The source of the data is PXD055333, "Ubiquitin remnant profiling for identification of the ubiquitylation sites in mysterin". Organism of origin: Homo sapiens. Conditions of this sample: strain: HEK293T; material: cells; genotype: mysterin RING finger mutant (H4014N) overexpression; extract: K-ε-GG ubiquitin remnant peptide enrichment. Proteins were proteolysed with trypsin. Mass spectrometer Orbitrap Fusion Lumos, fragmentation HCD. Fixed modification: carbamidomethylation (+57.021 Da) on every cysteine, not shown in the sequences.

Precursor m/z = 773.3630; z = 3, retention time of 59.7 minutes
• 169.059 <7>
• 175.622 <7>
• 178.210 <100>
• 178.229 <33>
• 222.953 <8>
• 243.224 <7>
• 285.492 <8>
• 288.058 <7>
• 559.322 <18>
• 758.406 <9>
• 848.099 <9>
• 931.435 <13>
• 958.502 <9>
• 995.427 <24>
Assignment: LNEK(gg)NPDVDAICEM(ox)PSLSR (0.60)
Neutral mass: 2317.067 Da
Peaks accounted for:
m/z 995.427: y8+
m/z 559.322: y5+
m/z 931.435: y8-CH4SO+